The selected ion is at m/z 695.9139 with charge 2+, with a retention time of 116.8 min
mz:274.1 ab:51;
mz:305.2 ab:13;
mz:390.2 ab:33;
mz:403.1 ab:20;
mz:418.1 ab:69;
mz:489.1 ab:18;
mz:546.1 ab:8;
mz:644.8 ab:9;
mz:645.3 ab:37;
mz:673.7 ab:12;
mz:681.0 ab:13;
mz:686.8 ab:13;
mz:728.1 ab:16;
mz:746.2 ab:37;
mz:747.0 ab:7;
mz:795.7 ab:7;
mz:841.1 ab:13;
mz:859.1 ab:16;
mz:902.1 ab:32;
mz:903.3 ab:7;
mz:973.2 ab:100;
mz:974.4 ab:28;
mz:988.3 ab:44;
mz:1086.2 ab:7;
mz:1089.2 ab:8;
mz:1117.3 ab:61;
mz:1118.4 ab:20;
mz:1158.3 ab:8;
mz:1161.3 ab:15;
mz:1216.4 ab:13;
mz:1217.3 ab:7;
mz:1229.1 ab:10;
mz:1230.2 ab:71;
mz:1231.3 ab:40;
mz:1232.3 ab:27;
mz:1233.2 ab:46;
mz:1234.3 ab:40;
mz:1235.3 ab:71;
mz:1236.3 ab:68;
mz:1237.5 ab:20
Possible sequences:
1. (tmtpro)-IAGVTLEEVR (99%)
Chemical formula: C55[13C]7H108N14[15N]2O19 | Theoretical neutral mass: 1389.8152 Da | Matched intensity: 57% | Backbone bonds with an ion: 8 of 9 | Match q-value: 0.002 | From protein: Putative gene 57 protein (57, O48411) | Taxon: Bacillus phage | Termini: one end was not made by the enzyme
What each peak is: 274.1 -> y2, 403.1 -> y3, 746.2 -> y6, 902.1 -> y8, 973.2 -> y9, 418.1 -> b1, 489.1 -> b2, 546.1 -> b3, 859.1 -> b6, 988.3 -> b7, 1117.3 -> b8, 1216.4 -> b9, 841.1 -> b6-18, 390.2 -> a1, 645.3 -> b4 or y5, 728.1 -> y6-18 or b5-18, 686.8 -> parent-18^2, 747.0 -> y6 iso1, 974.4 -> y9 iso1, 1118.4 -> b8 iso1, 1217.3 -> b9 iso1

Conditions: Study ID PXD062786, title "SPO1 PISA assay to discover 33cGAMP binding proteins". Sample: Bacillus phage SPO1. Sample details: material: phage-infected cell lysate; extract: soluble protein after heat treatment (PISA); multiplexed conditions: buffer control, 3′3′-cGAMP 200 µM, 3′3′-cGG 200 µM; heat gradient 48–58 °C. The sample was digested using trypsin. Mass spectrometer: Orbitrap Eclipse. Fragmentation method: CID. MS2 resolution: low (0.5 m/z tolerance).